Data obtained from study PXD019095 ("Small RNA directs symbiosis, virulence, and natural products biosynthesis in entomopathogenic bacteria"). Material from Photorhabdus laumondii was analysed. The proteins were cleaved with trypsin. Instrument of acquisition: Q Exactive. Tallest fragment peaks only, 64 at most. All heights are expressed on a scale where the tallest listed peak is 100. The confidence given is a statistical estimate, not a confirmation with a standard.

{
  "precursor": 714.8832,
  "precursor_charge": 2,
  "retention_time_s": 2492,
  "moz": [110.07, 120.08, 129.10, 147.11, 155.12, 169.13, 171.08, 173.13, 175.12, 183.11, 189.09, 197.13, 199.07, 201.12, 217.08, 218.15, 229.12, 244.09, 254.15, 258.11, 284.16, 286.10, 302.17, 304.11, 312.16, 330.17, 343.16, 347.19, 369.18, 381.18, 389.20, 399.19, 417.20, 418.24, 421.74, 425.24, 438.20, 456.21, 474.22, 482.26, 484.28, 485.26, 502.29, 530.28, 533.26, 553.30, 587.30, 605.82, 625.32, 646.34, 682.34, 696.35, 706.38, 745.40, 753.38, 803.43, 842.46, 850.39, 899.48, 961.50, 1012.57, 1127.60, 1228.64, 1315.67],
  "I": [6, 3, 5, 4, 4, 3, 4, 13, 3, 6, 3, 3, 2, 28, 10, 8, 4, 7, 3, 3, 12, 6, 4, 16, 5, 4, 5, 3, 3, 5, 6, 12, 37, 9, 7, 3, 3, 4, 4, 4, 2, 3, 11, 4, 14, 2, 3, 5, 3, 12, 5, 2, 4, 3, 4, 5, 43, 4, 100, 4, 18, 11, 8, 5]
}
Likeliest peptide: LSTDIGPVIDAEAK (prob. 99%)
Modified residues: none; Share of listed intensity explained: 81%; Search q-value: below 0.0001; Residues the ladder does not order: D10-A11
Fragment annotation: {"129.10": "y1-H2O", "147.11": "y1", "169.13": "int. PV-CO", "171.08": "int. ST-H2O", "173.13": "a2", "183.11": "b2-H2O", "189.09": "int. ST", "197.13": "int. PV", "199.07": "int. TD-H2O", "201.12": "b2", "217.08": "int. TD", "218.15": "y2", "229.12": "int. DI", "254.15": "int. GPV", "284.16": "b3-H2O", "286.10": "int. STD-H2O", "302.17": "b3", "304.11": "int. STD", "330.17": "y3-NH3", "347.19": "y3", "389.20": "a4", "399.19": "b4-H2O", "417.20": "b4", "421.74": "y8(2+)", "425.24": "int. PVID", "502.29": "a5", "530.28": "b5", "533.26": "y5", "587.30": "b6", "605.82": "y12-H2O(2+)", "625.32": "int. PVIDAE", "646.34": "y6", "745.40": "y7", "842.46": "y8", "899.48": "y9", "1012.57": "y10", "1127.60": "y11", "1228.64": "y12", "1315.67": "y13"}